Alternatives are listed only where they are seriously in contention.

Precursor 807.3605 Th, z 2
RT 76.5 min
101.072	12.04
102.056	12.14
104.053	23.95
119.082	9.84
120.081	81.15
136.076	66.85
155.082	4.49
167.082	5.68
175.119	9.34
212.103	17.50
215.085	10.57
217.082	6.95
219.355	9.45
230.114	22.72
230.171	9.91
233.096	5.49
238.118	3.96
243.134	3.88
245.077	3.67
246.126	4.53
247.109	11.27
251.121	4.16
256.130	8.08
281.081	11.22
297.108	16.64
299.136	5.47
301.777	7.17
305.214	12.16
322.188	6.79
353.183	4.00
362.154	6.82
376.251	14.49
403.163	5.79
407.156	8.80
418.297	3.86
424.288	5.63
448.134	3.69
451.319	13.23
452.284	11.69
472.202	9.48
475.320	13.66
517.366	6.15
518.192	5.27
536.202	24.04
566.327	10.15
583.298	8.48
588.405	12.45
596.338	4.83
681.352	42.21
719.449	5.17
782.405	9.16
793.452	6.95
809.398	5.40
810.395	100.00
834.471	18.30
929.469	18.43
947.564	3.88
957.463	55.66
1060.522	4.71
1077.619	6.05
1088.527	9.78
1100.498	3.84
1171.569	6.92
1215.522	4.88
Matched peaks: 297.108 y2 +YD, 452.284 b1 +[TMTpro]-F, 566.327 b2 +N, 681.352 b3 +D, 810.395 b4 +E, 957.463 b5 +F, 407.156 y3-H2O, 424.288 a1, 782.405 a4, 929.469 a5, 212.103 int TQ-H2O, 215.085 int MT-H2O, 217.082 int DE-CO, 230.114 int TQ, 233.096 int MT, 245.077 int DE, 101.072 imm(Q), 102.056 imm(E), 104.053 imm(M), 120.081 imm(F), 136.076 imm(Y), 305.214 intact tag
Plausible peptides:
  [TMTpro]-FNDEFMTQYD (98%)
Chemical formula: C66[13C]7H101N13[15N]2O24S; Theoretical neutral mass: 1612.7040 Da; Mass error: +1.5 ppm; Explained intensity: 63%; Cleavages seen: 6 of 9; Measured neutral mass: 1612.706 Da; Stretches of unproven order: M6-Q8, Y9-D10

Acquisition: Biological source: Arabidopsis thaliana. Digestion of the proteins employed trypsin. Setup: Q Exactive HF, HCD.